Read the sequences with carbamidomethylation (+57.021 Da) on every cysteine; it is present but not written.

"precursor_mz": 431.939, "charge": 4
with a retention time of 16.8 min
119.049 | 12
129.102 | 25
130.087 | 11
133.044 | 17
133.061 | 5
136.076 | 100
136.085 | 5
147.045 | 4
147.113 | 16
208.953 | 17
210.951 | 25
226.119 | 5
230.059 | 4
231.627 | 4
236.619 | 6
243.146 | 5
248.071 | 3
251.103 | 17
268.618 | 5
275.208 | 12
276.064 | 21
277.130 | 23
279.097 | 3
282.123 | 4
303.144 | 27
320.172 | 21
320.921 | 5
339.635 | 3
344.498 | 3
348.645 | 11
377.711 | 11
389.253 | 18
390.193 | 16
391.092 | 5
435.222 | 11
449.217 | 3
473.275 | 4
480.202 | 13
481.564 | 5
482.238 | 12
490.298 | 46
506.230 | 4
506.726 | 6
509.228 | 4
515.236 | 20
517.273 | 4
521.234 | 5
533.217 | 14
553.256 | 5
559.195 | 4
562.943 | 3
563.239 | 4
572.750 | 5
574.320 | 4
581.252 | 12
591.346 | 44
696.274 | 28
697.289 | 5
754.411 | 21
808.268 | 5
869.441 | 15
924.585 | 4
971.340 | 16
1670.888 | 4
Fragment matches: {"y1+": 147.11, "y2+": 275.21, "y3+": 389.25, "y4+": 490.30, "y5+": 591.35, "y6+": 754.41, "y6++": 377.71, "y7+": 869.44, "y7++": 435.22, "y8++": 515.24, "y9++": 572.75, "y12+++": 521.23, "b2+": 320.17, "b3+": 480.20, "b4+": 581.25, "b5+": 696.27, "b5++": 348.65, "b7+": 971.34, "y1-H2O+": 129.10, "y1-NH3+": 130.09, "y4-NH3+": 473.28, "y5-NH3+": 574.32, "y8-H2O++": 506.23, "y8-NH3++": 506.73, "b2-NH3+": 303.14, "b4-H2O+": 563.24, "b4-H2O++": 282.12, "b5-H2O++": 339.64, "b8-NH3++": 559.20, "a4+": 553.26, "int. NK": 243.15, "int. DC-CO": 248.07, "int. DY-CO": 251.10, "int. DC": 276.06, "int. DY": 279.10, "int. DCD": 391.09, "int. RCTD": 533.22, "immonium C(cam)": 133.04, "immonium Y": 136.08}
Top hit: YRCTDCDYTTNKK
Chance of being right: 99%
PTMs: only the fixed ones; Elemental formula: C70H109N21O26S2; Calculated mass: 1723.7294 Da; Share of listed intensity explained: 76%; Protein match: Zinc finger X-chromosomal protein (ZFX, P17010); Protein positions: 456-468; Order not shown by the fragments: none

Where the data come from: Source organism: Homo sapiens. The proteins underwent trypsin digestion. Method used for fragmentation: HCD.